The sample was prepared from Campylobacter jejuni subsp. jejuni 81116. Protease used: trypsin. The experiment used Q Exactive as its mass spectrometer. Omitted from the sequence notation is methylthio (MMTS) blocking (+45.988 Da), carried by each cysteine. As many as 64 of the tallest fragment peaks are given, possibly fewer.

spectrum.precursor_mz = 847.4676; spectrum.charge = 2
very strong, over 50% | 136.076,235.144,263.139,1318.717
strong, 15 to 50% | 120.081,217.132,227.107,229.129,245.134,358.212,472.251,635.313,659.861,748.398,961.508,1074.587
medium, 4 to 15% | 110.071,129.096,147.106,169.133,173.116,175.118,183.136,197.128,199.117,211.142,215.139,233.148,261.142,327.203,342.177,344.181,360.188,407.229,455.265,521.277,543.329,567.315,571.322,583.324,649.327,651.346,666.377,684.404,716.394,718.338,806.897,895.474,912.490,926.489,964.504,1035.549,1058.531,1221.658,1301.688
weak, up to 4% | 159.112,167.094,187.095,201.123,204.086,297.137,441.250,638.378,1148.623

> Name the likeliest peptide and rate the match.
YVIPFLNVLNNYPK - high

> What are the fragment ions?
120.081: imm(F); 136.076: imm(Y); 211.142: internal-IP; 235.144: a2; 263.139: b2; 327.203: internal-LNV; 342.177: internal-LNN; 358.212: b3-H2O; 407.229: y3; 455.265: b4-H2O; 521.277: y4; 571.322: internal-PFLNV; 635.313: y5; 651.346: y11-NH3++; 659.861: y11++; 684.404: internal-PFLNVL; 716.394: y12++; 748.398: y6; 961.508: y8; 1074.587: y9; 1221.658: y10; 1301.688: y11-NH3; 1318.717: y11

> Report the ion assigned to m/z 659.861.
m/z 659.861 is identified as y11++, representing the last 11 residues (PFLNVLNNYPK), charge 2+.

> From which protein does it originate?
C-type cytochrome (FZL57_06980, A0A5Y8XRP3), residues 116 to 129 (other genes whose proteins hold it: 6).

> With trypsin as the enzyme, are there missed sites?
Zero missed sites.